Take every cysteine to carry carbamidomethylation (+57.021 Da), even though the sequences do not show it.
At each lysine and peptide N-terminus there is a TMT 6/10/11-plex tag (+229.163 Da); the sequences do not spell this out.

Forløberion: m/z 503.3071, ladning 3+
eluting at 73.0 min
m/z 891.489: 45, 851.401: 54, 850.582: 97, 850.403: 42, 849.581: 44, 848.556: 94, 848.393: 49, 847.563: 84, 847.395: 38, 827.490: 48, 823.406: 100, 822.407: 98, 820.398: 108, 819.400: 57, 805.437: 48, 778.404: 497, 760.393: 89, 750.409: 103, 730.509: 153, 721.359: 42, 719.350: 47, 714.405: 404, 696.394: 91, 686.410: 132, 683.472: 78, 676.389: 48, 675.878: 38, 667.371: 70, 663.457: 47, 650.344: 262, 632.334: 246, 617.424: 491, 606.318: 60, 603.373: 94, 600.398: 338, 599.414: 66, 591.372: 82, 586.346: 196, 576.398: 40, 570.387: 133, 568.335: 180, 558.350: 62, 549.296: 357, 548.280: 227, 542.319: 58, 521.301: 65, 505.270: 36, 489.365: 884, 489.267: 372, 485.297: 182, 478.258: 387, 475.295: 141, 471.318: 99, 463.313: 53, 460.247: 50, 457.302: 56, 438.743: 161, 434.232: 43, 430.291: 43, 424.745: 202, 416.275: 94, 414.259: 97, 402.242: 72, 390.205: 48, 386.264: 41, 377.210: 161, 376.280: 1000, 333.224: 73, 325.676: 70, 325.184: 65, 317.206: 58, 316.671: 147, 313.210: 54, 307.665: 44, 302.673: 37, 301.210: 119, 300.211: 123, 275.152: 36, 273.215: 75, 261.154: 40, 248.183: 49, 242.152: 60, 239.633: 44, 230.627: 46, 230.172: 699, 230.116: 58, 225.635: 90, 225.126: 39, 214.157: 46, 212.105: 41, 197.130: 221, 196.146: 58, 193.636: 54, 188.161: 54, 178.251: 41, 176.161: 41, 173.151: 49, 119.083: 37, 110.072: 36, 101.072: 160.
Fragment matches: 376.280 y1, 489.365 y2, 617.424 y3, 730.509 y4, 377.210 b1, 478.258 b2, 549.296 b3, 650.344 b4, 778.404 b5, 891.489 b6, 599.414 y3-18, 600.398 y3-17, 414.259 b2-64, 460.247 b2-18, 485.297 b3-64, 586.346 b4-64, 632.334 b4-18, 714.405 b5-64, 760.393 b5-18, 827.490 b6-64, 521.301 a3, 750.409 a5, 101.072 Q immonium, 230.172 whole tag
Possible sequences:
  M[+15.9949]TATQIQLK (0.99)
PTMs: oxidation on M1; Chemical formula: C60[13C]8H120N14[15N]2O19S; Precursor error: +9.9 ppm; Share of listed intensity explained: 54%; Cleavages seen: 8 of 8; From protein: Flagellar M-ring protein (Dhaf_4150, B8FTR6); Protein positions: 233-241; Neutral mass: 1506.899 Da

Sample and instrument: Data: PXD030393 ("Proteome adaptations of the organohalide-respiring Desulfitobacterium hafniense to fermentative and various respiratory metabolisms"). The sample analysed here came from Desulfitobacterium hafniense DCB-2. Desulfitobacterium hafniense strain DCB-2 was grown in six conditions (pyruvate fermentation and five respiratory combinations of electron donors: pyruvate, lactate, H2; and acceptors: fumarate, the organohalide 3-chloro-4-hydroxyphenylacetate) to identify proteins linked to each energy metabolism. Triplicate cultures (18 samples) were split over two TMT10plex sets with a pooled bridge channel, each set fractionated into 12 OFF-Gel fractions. Conditions of this sample: strain: DCB-2; material: cells; extract: OFF-Gel peptide fraction; fraction: 12. Protein digestion was performed with trypsin. The instrument was Orbitrap Fusion Lumos, and the fragmentation method was HCD.